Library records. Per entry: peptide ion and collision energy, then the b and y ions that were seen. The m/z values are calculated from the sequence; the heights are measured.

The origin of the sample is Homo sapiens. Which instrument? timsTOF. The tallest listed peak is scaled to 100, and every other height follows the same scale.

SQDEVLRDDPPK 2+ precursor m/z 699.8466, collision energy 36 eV
244.166 | 54 <y2>
341.218 | 100 <y3>
840.457 | 41 <y7>
943.448 | 32 <b8>
1058.475 | 26 <b9>
1183.595 | 18 <y10>

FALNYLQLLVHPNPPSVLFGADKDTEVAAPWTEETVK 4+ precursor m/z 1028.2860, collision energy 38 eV
332.197 | 64 <b3>
446.240 | 37 <b4>
609.303 | 100 <b5>
706.362 | 58 <y6>
722.387 | 52 <b6>
850.446 | 59 <b7>
892.441 | 84 <y7>
909.941 | 59 <y16++>
963.530 | 44 <b8>
989.494 | 83 <y8>
1060.531 | 9 <y9>
1131.568 | 83 <y10>

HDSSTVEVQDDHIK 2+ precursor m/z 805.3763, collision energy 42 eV
528.205 | 59 <b5>
627.273 | 42 <b6>
627.310 | 60 <y5>
755.368 | 50 <y6>
756.316 | 53 <b7>
854.437 | 47 <y7>
983.443 | 58 <b9>
983.479 | 41 <y8>
1183.595 | 86 <y10>
1213.497 | 34 <b11>
1472.686 | 100 <y13>

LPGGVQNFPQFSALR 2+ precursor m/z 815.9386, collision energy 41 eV
288.203 | 30 <y2>
325.187 | 40 <b4>
424.255 | 32 <b5>
446.272 | 16 <y4>
552.314 | 22 <b6>
593.341 | 15 <y5>
666.357 | 25 <b7>
721.399 | 25 <y6>
813.425 | 39 <b8>
818.452 | 100 <y7>
965.520 | 28 <y8>
1079.563 | 24 <y9>
1185.605 | 40 <b11>
1207.622 | 25 <y10>
1306.690 | 14 <y11>
1420.733 | 8 <y13>
1517.786 | 9 <y14>

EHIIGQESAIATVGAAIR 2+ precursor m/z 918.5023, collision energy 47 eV
267.109 | 100 <b2>
380.193 | 82 <b3>
487.299 | 52 <y5>
493.277 | 75 <b4>
550.298 | 33 <b5>
678.357 | 26 <b6>
687.415 | 25 <y7>
758.452 | 29 <y8>
807.400 | 66 <b7>
871.536 | 73 <y9>
894.432 | 23 <b8>
942.573 | 50 <y10>
1029.605 | 31 <y11>
1158.648 | 51 <y12>
1343.728 | 10 <y14>
1456.812 | 27 <y15>

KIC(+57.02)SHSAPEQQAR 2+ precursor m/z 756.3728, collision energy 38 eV
374.215 | 43 <y3>
402.217 | 36 <b3>
489.249 | 35 <b4>
626.308 | 80 <b5>
631.316 | 41 <y5>
713.340 | 31 <b6>
728.369 | 33 <y6>
784.377 | 100 <b7>
799.406 | 59 <y7>
886.438 | 21 <y8>
1023.497 | 31 <y9>
1110.529 | 35 <y10>
1337.627 | 41 <b12>

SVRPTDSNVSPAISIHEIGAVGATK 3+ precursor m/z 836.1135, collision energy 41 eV
376.219 | 80 <y4>
603.346 | 14 <y7>
606.304 | 100 <b12++>
716.430 | 27 <y8>
732.414 | 45 <y15++>
775.930 | 36 <y16++>
831.434 | 62 <b16++>
982.532 | 41 <y10>
1016.527 | 59 <b20++>
1043.512 | 38 <b10>